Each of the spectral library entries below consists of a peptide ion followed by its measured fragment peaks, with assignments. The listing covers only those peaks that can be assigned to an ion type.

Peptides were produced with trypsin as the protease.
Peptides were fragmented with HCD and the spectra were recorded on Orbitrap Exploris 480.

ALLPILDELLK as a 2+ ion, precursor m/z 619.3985
```text
pk 101.109 2 (imm. K)
pk 129.103 2 (y1-18)
pk 147.114 5 (y1)
pk 157.135 32 (a2)
pk 183.150 24 (LP-28 internal)
pk 185.130 62 (b2)
pk 211.145 17 (LP internal)
pk 260.199 4 (y2)
pk 298.215 7 (b3)
pk 324.228 3 (LLP internal)
pk 358.163 5 (LDE internal)
pk 373.284 4 (y3)
pk 439.257 6 (PILD internal)
pk 470.792 71 (y8^2+)
pk 502.329 6 (y4)
pk 527.336 11 (y9^2+)
pk 568.300 9 (PILDE internal)
pk 617.358 8 (y5)
pk 681.382 17 (PILDEL internal)
pk 730.439 39 (y6)
pk 843.525 17 (y7)
pk 940.578 100 (y8)
pk 1053.659 9 (y9)
```
Posterior probability: 99%